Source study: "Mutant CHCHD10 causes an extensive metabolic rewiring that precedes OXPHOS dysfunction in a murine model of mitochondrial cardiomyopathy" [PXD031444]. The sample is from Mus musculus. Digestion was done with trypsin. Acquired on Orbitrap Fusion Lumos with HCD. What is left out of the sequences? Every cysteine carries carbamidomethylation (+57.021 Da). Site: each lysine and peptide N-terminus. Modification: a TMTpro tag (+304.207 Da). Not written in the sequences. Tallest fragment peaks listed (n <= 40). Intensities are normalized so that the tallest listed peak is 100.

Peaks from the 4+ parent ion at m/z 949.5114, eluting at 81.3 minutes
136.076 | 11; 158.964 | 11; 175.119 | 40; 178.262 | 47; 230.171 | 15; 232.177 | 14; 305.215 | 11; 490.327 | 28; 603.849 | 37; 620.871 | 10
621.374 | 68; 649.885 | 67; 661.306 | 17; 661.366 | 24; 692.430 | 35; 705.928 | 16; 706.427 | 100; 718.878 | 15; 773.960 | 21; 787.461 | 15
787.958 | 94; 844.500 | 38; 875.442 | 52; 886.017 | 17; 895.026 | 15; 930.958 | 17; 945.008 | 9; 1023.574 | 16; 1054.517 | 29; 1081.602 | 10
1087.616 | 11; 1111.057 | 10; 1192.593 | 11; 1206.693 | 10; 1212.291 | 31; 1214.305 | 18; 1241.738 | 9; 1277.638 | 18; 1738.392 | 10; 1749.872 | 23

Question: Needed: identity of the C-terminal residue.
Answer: Arginine (R)

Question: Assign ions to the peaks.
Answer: y1 175.119 | y5 661.306 | y7 1206.693 | y7 2+ 603.849 | y8 2+ 661.366 | y9 2+ 718.878 | y12 1749.872 | y12 2+ 875.442 | y15 2+ 1054.517 | y16 2+ 1111.057 | y17 2+ 1192.593 | y19 2+ 1277.638 | b3 2+ 490.327 | b5 1241.738 | b5 2+ 621.374 | b6 2+ 649.885 | b7 2+ 706.427 | b8 2+ 787.958 | b9 2+ 844.500 | b10 2+ 895.026 | b12 2+ 1023.574 | y13-NH3 2+ 930.958 | b10-H2O 2+ 886.017 | precursor-H2O 4+ 945.008 | imm. Y 136.076 | whole tag 305.215

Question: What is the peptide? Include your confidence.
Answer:
1) KLEFDGLYITEQPSEDDIKGQWDR [99%]

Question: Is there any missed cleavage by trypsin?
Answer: Total missed: 2 (after K1 and K19).

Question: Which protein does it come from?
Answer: Ryanodine receptor 2 (Ryr2, E9Q401), residues 4608 to 4631; number of other genes with the same peptide: 1.

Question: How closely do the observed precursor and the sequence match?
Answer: The calculated m/z is 949.5069, so the error is +4.7 ppm.